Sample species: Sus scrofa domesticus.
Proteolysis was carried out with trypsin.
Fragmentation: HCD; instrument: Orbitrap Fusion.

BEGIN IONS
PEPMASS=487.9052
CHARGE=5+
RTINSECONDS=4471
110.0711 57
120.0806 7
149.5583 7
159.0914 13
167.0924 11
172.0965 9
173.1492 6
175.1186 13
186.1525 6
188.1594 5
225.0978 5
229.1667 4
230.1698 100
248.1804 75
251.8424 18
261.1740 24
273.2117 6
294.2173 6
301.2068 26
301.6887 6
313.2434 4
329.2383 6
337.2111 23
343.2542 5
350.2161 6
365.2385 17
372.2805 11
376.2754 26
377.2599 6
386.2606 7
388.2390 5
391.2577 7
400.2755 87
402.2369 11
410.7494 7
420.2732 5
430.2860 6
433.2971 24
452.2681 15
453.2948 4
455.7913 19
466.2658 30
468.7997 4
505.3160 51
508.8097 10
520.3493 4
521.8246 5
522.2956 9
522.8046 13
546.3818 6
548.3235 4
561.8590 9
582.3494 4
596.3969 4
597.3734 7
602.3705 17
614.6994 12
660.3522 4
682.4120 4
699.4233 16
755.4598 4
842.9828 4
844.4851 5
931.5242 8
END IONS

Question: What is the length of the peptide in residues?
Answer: It contains 12 residues.

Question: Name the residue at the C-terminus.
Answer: It is lysine (K).

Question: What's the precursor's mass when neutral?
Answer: Applying (m/z − 1.00728) × 5 yields 2434.490 Da.

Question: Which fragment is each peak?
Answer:
- 376.2754: y1 +K(+229.16)
- 505.3160: y2 +E
- 602.3705: y3 +P
- 301.6887: y3++
- 699.4233: y4 +P
- 350.2161: y4++
- 294.2173: b1++ +(+229.16)-K(+229.16)
- 391.2577: b2++ +H(+57.02)
- 261.1740: b2+++
- 337.2111: b4+++ +ID
- 561.8590: b5++ +I
- 597.3734: b6++ +A
- 110.0711: imm H
- 159.0914: imm W
- 230.1698: tag ion

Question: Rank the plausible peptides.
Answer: (+229.16)-K(+229.16)H(+57.02)IDIAWK(+229.16)PPEK(+229.16) (0.90)

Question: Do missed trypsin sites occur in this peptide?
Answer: The number of missed sites is 1: after K1.